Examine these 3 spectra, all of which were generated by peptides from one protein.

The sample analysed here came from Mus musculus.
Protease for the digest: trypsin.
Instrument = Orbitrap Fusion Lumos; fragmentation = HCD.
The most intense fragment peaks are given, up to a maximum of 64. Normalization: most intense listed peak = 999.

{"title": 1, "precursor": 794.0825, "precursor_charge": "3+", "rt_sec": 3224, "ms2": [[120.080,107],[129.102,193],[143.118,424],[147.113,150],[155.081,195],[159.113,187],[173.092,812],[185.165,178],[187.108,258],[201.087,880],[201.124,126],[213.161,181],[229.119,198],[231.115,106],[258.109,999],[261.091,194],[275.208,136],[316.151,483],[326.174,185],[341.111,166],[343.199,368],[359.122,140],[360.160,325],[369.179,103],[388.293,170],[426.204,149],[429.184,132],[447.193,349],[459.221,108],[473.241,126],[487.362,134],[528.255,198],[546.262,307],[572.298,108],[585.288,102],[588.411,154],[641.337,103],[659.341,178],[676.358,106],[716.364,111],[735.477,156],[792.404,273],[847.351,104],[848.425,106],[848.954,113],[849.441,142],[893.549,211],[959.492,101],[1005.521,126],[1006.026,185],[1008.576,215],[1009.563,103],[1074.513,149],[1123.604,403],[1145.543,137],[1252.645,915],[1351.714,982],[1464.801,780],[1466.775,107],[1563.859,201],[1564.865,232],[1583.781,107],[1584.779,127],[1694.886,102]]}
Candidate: AEGISVEMVIVEDDSAFTVLKK
Confidence in the match: 0.99
Peak identities: 120.080 is imm F; 129.102 is y1-H2O; 147.113 is y1; 159.113 is int(SV-CO); 173.092 is a2; 185.165 is int(VI-CO); 187.108 is int(SV); 201.087 is b2; 201.124 is int(IS); 213.161 is int(VI); 229.119 is int(VE); 231.115 is int(MV); 258.109 is b3; 261.091 is int(EM); 275.208 is y2; 316.151 is int(SVE); 360.160 is int(VEM); 388.293 is y3; 447.193 is int(SVEM); 473.241 is int(EMVI); 487.362 is y4; 588.411 is y5; 676.358 is y12^2; 735.477 is y6; 893.549 is y8; 1005.521 is y18^2; 1006.026 is y18^2 isotope; 1008.576 is y9; 1123.604 is y10; 1252.645 is y11; 1351.714 is y12; 1464.801 is y13; 1563.859 is y14; 1564.865 is y14 isotope

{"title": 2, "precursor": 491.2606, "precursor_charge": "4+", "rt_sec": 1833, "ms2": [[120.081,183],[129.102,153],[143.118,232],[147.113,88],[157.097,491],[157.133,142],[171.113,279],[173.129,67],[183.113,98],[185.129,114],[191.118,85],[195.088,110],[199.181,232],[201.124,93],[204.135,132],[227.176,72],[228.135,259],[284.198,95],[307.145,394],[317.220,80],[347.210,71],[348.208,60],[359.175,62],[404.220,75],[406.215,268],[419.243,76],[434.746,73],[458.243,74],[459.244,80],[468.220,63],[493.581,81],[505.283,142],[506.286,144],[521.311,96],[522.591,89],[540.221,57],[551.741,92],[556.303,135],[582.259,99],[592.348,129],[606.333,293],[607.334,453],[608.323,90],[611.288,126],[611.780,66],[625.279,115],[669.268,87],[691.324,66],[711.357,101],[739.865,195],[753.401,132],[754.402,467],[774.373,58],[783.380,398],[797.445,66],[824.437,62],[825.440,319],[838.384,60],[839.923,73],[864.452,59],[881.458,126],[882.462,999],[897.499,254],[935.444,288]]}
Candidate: VALLSGGGSGHEPAHAGFIGK
Confidence in the match: 0.99
Peak identities: 120.081 is imm F; 129.102 is y1-H2O; 143.118 is a2; 147.113 is y1; 171.113 is b2; 204.135 is y2; 284.198 is b3; 317.220 is y3; 493.581 is y16^3; 521.311 is y5; 522.591 is y17^3; 592.348 is y6; 711.357 is y15^2; 739.865 is y16^2; 774.373 is y17-H2O^2; 783.380 is y17^2; 839.923 is y18^2; 897.499 is y9
Likely also present: VGAFTVVC[Carbamidomethyl]K [z=2] - 157.097 is b2; 228.135 is b3; 307.145 is y2; 406.215 is y3; 505.283 is y4; 606.333 is y5; 753.401 is y6; 824.437 is y7; 881.458 is y8

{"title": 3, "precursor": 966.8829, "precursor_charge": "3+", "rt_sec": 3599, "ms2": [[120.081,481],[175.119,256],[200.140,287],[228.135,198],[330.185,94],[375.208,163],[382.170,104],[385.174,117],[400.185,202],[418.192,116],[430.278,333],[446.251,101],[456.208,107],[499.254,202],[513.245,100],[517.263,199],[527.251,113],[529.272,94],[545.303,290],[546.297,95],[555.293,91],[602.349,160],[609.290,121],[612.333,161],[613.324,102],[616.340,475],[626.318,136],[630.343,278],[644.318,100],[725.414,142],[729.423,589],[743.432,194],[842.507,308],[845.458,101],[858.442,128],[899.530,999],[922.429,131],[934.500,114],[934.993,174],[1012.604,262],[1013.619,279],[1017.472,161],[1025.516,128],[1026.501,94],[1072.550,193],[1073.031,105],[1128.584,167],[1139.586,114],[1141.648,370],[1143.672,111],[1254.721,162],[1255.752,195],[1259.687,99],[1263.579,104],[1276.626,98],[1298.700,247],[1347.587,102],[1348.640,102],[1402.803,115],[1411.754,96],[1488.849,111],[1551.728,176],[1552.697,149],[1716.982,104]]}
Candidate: SGSSVVLIVNNLGGLSFLELGIIADAAIR
Confidence in the match: 0.99
Peak identities: 120.081 is imm F; 175.119 is y1; 200.140 is int(NL-CO); 228.135 is int(NL); 400.185 is b5-H2O; 418.192 is b5; 430.278 is y4; 499.254 is b6-H2O; 517.263 is b6; 545.303 is y5; 602.349 is a7; 612.333 is b7-H2O; 616.340 is y6; 630.343 is b7; 725.414 is b8-H2O; 729.423 is y7; 743.432 is b8; 842.507 is b9; 899.530 is y9; 1012.604 is y10; 1141.648 is y11; 1254.721 is y12; 1488.849 is y14

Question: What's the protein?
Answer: Triokinase/FMN cyclase (Tkfc, Q8VC30).

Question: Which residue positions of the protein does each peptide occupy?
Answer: VALLSGGGSGHEPAHAGFIGK (49-69), AEGISVEMVIVEDDSAFTVLKK (127-148), SGSSVVLIVNNLGGLSFLELGIIADAAIR (258-286).

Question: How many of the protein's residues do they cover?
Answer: The peptides cover 72 of the 578 residues, i.e. 12%.